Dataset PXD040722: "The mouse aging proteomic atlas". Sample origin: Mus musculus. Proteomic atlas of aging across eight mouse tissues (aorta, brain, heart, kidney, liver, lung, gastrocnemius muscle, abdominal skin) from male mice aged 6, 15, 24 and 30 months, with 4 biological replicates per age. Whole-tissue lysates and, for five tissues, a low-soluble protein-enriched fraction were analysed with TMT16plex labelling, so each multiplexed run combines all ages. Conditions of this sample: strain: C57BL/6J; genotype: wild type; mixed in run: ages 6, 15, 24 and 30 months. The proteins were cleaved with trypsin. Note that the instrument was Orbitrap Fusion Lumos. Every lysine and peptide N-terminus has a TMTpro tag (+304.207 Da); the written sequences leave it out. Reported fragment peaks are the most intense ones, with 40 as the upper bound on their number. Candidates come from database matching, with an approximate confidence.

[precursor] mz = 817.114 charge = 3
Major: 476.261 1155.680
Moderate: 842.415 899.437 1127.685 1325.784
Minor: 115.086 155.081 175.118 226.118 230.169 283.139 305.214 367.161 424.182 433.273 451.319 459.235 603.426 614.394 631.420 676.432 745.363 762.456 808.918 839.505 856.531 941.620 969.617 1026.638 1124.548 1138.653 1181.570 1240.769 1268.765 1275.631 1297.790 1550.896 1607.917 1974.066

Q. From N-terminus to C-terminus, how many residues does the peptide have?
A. Its length is 22 residues.

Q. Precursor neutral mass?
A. Neutral mass = 3 × (m/z − 1.00728) = 2448.320 Da.

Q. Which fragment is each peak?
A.
175.118 y1 +R
476.261 y4 +PGF
745.363 y7 +PGD
842.415 y8 +P
899.437 y9 +G
1124.548 y11 +PQ
1181.570 y12 +G
631.420 b3 +RGL
856.531 b6 +PGA
969.617 b7 +L
1026.638 b8 +G
1155.680 b9 +E
1268.765 b10 +I
1325.784 b11 +G
1550.896 b13 +PQ
1607.917 b14 +G
1974.066 b18
459.235 y4-NH3
614.394 b3-NH3
839.505 b6-NH3
1138.653 b9-NH3
603.426 a3
941.620 a7
1127.685 a9
1240.769 a10
1297.790 a11
155.081 internal PG
226.118 internal PQ
283.139 internal GPQ
367.161 internal PPGD
424.182 internal PGDPG
305.214 cleaved tag

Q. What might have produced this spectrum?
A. RGLPGALGEIGPQGPPGDPGFR
Estimated confidence: confident, 99%

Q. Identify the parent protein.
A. Collagen alpha-2(IV) chain (Col4a2, P08122), residues 1405 to 1426.

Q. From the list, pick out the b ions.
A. b3, b6, b7, b8, b9, b10, b11, b13, b14 and b18.

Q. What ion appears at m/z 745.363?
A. It is y7 at m/z 745.363: the last 7 residues (PGDPGFR), charge 1+.